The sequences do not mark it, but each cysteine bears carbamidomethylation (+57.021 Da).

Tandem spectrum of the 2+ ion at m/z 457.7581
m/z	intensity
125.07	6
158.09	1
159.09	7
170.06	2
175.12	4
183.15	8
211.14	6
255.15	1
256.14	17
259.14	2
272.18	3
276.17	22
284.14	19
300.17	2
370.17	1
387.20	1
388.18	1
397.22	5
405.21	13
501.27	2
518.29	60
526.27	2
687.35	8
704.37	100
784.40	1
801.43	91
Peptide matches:
1. LPWLETR | 0.99
Calculated mass: 913.5022 Da; Mass error: -0.6 ppm; Matched intensity: 97%; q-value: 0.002; Observed mass: 913.502 Da
Annotation:
125.07	6	none
158.09	1	y1-NH3
159.09	7	immonium W
170.06	2	none
175.12	4	y1
183.15	8	a2
211.14	6	b2
255.15	1	none
256.14	17	int. PW-CO
259.14	2	y2-NH3
272.18	3	int. WL-CO
276.17	22	y2
284.14	19	int. PW
300.17	2	int. WL
370.17	1	none
387.20	1	y3-H2O
388.18	1	y3-NH3
397.22	5	b3
405.21	13	y3
501.27	2	y4-NH3
518.29	60	y4
526.27	2	int. PWLE
687.35	8	y5-NH3
704.37	100	y5
784.40	1	y6-NH3
801.43	91	y6

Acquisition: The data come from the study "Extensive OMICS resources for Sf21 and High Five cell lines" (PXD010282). Species listed for the study: Spodoptera frugiperda and Trichoplusia ni. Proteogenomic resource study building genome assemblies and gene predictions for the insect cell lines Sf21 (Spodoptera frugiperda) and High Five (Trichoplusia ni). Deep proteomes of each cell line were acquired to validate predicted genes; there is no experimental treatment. Experimental condition: strain: High Five; material: cells; extract: tryptic peptides, high pH reversed-phase prefractionated; method: MaxQuant Andromeda peak list, HCD FTMS. The peptides come from proteins digested with trypsin. Fragment m/z values are singly charged equivalents where a charge could be assigned, and as recorded otherwise.